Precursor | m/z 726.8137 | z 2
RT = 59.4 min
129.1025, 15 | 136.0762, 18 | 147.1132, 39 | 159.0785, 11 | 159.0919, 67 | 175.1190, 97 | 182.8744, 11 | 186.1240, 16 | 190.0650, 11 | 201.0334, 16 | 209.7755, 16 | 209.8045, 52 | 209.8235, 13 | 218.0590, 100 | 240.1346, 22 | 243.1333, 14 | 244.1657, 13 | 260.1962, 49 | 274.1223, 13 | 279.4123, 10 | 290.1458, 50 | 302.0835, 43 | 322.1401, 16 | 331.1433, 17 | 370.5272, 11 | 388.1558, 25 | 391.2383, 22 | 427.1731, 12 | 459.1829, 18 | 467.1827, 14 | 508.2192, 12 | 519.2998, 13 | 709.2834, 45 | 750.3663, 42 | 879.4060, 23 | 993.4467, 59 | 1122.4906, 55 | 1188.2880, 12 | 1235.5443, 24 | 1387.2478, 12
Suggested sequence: GC[Carbamidomethyl]LENEC[Carbamidomethyl]AQMLK
P(correct): 0.99
Molecular formula: C57H97N17O21S3
Calculated mass: 1451.6207 Da
Error: -5.4 ppm
Cleavages seen: 9 of 11
Source protein: tRNA-specific adenosine deaminase (tadA, A0A3Q8CTQ5)
Species: Liquorilactobacillus hordei
Neutral mass: 1451.613 Da
Fragment assignments:
y1-H2O	129.1025
y1	147.1132
a2	190.0650
b2	218.0590
y2	260.1962
b3	331.1433
y3	391.2383
y4	519.2998
y6	750.3663
y7	879.4060
y8	993.4467
y9	1122.4906

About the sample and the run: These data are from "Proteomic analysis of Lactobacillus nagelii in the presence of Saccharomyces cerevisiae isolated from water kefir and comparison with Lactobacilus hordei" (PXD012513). Conditions of this sample: organism: Liquorilactobacillus hordei; strain: TMW 1.1822; material: whole culture cells; treatment: none (single culture); time: 10 hour; medium: water kefir medium. The proteins were cleaved with trypsin. The mass spectrometer used was Q Exactive HF, with HCD as the fragmentation method.